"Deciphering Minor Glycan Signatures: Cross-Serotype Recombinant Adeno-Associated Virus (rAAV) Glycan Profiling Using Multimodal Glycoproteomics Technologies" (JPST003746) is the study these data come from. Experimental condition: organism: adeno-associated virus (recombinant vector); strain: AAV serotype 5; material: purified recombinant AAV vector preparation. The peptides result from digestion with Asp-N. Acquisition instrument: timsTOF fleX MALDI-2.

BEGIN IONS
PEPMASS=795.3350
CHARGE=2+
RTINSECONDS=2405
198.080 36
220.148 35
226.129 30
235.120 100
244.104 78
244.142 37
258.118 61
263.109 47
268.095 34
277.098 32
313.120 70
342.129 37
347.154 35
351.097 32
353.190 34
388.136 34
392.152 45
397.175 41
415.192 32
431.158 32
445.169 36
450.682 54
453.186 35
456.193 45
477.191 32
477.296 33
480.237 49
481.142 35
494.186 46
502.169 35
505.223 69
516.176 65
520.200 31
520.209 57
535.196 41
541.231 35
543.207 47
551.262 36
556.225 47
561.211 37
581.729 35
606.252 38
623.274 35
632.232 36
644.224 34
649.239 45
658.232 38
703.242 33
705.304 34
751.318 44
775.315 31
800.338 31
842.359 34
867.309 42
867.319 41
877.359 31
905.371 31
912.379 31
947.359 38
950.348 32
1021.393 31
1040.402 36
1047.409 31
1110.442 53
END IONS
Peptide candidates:
#1 DFEQEM[+15.9949]ATAASSSSL, 90%
Calculated monoisotopic mass: 1588.6563 Da | Error: -0.5 ppm | Matched intensity: 15% | Backbone bonds with an ion: 6 of 14 | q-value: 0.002 | Specificity: one end was not made by the enzyme
Fragment matches: 1110.44 (b10) | 480.24 (y5) | 392.15 (b3) | 649.24 (b5) | 867.32 (b7) | 632.23 (b5-NH3) | 551.26 (y6) | 950.35 (b8-H2O) | 520.20 (b4) | 1021.39 (b9-H2O)